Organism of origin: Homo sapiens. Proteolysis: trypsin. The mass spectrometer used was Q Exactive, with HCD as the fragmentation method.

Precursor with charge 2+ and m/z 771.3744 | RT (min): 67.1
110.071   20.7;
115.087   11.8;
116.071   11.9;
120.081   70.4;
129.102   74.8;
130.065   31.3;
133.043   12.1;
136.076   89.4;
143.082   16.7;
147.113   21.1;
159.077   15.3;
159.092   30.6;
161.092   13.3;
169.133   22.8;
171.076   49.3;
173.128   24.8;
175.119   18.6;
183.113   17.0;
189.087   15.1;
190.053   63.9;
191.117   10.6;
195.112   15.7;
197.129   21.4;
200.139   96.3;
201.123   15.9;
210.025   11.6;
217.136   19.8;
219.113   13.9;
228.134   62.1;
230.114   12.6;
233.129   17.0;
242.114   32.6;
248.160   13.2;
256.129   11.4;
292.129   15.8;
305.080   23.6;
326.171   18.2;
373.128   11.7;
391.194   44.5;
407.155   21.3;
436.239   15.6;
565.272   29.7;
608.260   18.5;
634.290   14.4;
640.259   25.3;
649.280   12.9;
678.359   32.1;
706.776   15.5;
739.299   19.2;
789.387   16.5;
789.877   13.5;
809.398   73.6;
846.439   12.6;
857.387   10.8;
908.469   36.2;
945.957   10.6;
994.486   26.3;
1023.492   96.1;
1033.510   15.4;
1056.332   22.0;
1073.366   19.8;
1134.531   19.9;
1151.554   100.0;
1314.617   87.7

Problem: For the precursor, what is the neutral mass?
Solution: 1540.734 Da, found by subtracting 1.00728 from the m/z and multiplying the difference by 2.

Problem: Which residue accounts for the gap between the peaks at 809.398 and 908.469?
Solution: The match is valine (V): gap 99.071, residue mass 99.068.

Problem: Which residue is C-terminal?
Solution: R (arginine).

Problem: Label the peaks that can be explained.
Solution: y1 = 175.119, y4 = 565.272, y5 = 678.359, y6 = 809.398, y7 = 908.469, y8 = 1023.492, y9 = 1151.554, y10 = 1314.617, b2 = 228.134, b3 = 391.194, b5 = 634.290, y9-NH3 = 1134.531, a2 = 200.139, int. YQ = 292.129, int. YQD = 407.155, imm F = 120.081, imm Y = 136.076

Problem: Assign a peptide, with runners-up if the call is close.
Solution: NLYQDVMLENFR (0.99)

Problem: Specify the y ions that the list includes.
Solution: y1, y4, y5, y6, y7, y8, y9 and y10.

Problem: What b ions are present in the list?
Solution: b2, b3 and b5.